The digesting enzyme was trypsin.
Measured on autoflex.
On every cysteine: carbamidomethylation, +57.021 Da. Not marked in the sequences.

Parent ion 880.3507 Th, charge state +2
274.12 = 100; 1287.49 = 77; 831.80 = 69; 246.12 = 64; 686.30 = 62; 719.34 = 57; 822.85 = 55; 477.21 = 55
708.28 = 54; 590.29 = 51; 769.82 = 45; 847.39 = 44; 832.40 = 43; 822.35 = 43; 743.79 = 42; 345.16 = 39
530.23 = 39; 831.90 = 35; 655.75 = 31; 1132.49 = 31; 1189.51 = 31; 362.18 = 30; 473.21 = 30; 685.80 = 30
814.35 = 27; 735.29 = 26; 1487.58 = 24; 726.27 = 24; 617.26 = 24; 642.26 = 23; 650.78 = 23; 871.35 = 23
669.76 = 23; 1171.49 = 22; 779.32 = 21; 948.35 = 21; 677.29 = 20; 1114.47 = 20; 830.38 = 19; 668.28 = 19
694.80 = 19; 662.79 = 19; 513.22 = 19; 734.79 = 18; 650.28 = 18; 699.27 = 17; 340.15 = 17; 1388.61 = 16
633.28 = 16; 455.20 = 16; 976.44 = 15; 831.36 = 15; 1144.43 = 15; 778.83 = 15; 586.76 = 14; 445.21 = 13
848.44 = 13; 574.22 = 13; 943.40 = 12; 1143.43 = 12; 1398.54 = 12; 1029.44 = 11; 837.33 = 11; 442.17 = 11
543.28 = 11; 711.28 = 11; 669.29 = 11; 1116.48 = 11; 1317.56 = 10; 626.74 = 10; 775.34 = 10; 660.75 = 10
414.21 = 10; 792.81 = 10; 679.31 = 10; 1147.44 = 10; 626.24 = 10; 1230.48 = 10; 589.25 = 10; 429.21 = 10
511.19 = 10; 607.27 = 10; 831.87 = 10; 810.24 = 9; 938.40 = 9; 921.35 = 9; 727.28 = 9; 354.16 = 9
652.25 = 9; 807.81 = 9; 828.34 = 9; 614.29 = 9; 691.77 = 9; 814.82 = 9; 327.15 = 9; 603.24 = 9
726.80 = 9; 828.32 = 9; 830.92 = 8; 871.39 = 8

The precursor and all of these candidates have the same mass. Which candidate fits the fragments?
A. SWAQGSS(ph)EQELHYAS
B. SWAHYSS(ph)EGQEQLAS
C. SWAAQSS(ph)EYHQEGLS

The peptide is SWAQGSS(ph)EQELHYAS (A). Ion types: b and y; matched: 16 for A, 4 for B and 4 for C.

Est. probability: 0.98
Fragment matches: {"y3": 340.15, "y4": 477.21, "y5": 590.29, "y6": 719.34, "y7": 847.39, "y8": 976.44, "y9": 1143.43, "y10": 1230.48, "y11": 1287.49, "y12++": 708.28, "y13++": 743.79, "b2": 274.12, "b3": 345.16, "b4": 473.21, "b5": 530.23, "b6": 617.26, "y7-NH3": 830.38, "y10-H3PO4": 1132.49, "y11-H3PO4": 1189.51, "y12-H3PO4": 1317.56, "y12-NH3": 1398.54, "y12-H2O++": 699.27, "y13-H3PO4": 1388.61, "y13-H3PO4++": 694.80, "y13-H2O++": 734.79, "y13-NH3++": 735.29, "y14-NH3++": 828.32, "b3-H2O": 327.15, "b4-H2O": 455.20, "b5-NH3": 513.22, "b7-H3PO4": 686.30, "b9-H3PO4": 943.40, "b14-H3PO4++": 778.83, "a2": 246.12, "precursor-H3PO4++": 831.36, "precursor-H2O++": 871.35, "int LHY": 414.21, "y9 isotope": 1144.43}